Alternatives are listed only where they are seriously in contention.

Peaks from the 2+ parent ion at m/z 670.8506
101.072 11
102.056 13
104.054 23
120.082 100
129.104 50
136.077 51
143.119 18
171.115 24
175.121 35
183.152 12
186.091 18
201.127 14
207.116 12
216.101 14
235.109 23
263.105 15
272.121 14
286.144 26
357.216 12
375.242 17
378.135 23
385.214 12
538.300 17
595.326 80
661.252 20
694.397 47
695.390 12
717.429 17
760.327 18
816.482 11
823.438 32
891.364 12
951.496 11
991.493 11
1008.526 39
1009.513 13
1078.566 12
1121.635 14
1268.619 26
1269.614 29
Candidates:
  FDDFVTNLIEK, probability 35%
Matched peaks: 102.056 = imm(E), 120.082 = imm(F), 129.104 = y_1-H2O, 235.109 = a_2, 263.105 = b_2, 378.135 = b_3, 816.482 = y_7, 1078.566 = y_9

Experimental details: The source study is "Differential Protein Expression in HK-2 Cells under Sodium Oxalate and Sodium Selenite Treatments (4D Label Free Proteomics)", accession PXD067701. Biological source: Homo sapiens. The sample was digested using trypsin. Peptides were fragmented with HCD and the spectra were recorded on Q Exactive.